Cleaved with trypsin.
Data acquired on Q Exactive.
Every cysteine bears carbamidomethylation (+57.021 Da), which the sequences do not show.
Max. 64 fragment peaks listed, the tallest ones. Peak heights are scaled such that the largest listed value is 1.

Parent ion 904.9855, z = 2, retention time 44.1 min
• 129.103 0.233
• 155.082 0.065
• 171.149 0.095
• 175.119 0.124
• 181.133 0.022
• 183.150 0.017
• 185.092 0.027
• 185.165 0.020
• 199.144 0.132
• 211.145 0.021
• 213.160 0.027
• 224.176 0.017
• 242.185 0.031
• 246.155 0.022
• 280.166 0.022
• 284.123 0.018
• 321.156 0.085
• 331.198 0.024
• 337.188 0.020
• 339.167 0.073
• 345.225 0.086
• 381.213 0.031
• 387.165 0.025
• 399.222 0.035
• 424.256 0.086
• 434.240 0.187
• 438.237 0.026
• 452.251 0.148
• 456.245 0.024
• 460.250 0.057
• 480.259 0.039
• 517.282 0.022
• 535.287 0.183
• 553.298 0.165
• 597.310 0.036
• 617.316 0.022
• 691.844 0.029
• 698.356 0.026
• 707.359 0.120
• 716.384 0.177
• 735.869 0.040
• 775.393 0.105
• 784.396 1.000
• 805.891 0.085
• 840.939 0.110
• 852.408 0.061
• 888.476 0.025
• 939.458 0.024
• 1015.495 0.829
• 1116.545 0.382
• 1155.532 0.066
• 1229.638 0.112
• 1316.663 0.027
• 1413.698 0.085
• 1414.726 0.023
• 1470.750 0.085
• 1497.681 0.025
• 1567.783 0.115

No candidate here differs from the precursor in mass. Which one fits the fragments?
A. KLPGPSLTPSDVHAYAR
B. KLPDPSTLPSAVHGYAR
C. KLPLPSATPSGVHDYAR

Pick A, KLPGPSLTPSDVHAYAR.

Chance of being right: 99%
Assignments:
155.082 → int. PG
175.119 → y_1
183.150 → int. LP-CO
185.092 → int. PS
211.145 → int. LP
224.176 → b_2-H2O
242.185 → b_2
246.155 → y_2
339.167 → int. PGPS
399.222 → int. PSLT
452.251 → int. PGPSL
480.259 → y_4
553.298 → int. PGPSLT
617.316 → y_5
698.356 → y_13-H2O++
707.359 → y_13++
716.384 → y_6
735.869 → y_14++
775.393 → y_15-H2O++
784.396 → y_15++
840.939 → y_16++
1015.495 → y_9
1116.545 → y_10
1229.638 → y_11
1316.663 → y_12
1413.698 → y_13
1470.750 → y_14
1567.783 → y_15